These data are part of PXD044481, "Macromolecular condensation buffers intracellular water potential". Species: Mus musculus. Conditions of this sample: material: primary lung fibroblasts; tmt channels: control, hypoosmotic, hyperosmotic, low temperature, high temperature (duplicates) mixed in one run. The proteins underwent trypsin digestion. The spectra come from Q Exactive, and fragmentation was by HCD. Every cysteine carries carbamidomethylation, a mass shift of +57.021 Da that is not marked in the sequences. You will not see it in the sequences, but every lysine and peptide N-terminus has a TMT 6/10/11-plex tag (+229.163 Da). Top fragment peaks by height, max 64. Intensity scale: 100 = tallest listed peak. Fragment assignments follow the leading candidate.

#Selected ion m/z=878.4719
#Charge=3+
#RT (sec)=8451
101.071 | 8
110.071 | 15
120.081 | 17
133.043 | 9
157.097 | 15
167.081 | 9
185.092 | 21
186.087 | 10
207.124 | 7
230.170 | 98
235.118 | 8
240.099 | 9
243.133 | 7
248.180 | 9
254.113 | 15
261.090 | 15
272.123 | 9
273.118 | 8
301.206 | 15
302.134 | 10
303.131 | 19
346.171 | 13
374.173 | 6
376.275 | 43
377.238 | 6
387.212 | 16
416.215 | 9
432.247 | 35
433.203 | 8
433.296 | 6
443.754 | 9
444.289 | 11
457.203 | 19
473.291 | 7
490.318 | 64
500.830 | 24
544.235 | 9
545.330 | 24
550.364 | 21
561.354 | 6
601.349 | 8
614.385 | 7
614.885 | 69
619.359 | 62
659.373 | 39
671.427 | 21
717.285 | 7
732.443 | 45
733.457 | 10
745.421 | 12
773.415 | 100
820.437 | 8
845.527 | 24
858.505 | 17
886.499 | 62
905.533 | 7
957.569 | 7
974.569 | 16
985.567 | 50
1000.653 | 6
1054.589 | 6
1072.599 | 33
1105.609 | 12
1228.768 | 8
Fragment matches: 376.275 -> y1 | 490.318 -> y2 | 619.359 -> y3 | 732.443 -> y4 | 845.527 -> y5 | 974.569 -> y6 | 1105.609 -> y7 | 301.206 -> b1 | 432.247 -> b2 | 545.330 -> b3 | 659.373 -> b4 | 773.415 -> b5 | 886.499 -> b6 | 985.567 -> b7 | 1072.599 -> b8 | 473.291 -> y2-NH3 | 601.349 -> y3-H2O | 1054.589 -> b8-H2O | 745.421 -> a5 | 858.505 -> a6 | 957.569 -> a7 | 157.097 -> int. SP-CO | 167.081 -> int. SP-H2O | 185.092 -> int. SP | 186.087 -> int. GQ | 243.133 -> int. EL | 254.113 -> int. SPS-H2O | 261.090 -> int. ME | 272.123 -> int. SPS | 273.118 -> int. SGQ | 374.173 -> int. MEL | 457.203 -> int. PSSGQ | 101.071 -> immonium Q | 230.170 -> intact tag
Suggested sequence: AMLNNLVSPSSGQMELLENK (prob. 0.99)
Modifications: only the fixed ones
Formula: C107[13C]8H195N27[15N]2O36S2
Error: -1.2 ppm
Intensity explained: 71%
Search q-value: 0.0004
Taxon: Mus musculus